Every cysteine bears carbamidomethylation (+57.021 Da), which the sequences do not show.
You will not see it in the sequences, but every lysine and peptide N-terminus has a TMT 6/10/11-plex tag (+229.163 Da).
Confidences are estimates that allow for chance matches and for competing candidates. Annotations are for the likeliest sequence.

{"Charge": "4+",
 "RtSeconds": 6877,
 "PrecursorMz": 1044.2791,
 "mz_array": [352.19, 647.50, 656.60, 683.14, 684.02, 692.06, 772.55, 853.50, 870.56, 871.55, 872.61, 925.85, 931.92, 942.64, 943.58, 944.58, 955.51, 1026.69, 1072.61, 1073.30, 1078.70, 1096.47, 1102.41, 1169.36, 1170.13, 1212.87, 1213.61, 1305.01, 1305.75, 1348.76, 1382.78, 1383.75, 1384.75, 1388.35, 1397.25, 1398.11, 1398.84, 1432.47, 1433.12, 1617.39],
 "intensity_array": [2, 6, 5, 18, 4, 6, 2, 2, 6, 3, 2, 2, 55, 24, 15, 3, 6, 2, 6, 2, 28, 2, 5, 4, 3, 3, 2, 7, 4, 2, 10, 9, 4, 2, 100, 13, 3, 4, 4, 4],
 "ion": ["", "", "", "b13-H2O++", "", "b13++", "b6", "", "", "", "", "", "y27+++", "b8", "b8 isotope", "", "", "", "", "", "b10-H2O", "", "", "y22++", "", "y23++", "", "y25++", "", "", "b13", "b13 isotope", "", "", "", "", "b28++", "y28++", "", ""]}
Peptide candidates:
* IVVGSSVAPGNTAPSPSSPTSPTSDATTSLEMNNPHAIPR	0.90
Chemical formula: C174[13C]4H290N49[15N]O63S
Intensity explained: 49%
Bond coverage: 8 of 39
Source protein: Protein numb homolog (NUMB, P49757)
Position in protein: 224-263
Taxon: Homo sapiens
Order not fixed by the main ion series: I1-S6, V7-A8, P9-T12, P14-S15, P16-S17, P19-T28, S29-R40

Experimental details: Organism of origin: Homo sapiens. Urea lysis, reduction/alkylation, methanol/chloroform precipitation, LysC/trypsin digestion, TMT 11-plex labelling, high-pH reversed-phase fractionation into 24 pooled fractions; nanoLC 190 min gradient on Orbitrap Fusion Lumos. Sample conditions: run type: fraction series; strain: Jurkat; material: cells; health: T-cell acute lymphoblastic leukemia cell line; time: 4 hours; tmt channels: vehicle (DMSO) x3, ALV1 1 µM, ALV2 1 µM; fraction: 3. Peptides were produced with trypsin as the protease. Instrument: Orbitrap Fusion Lumos; fragmentation: CID. Low-resolution MS/MS; allow 0.5 m/z on fragment masses.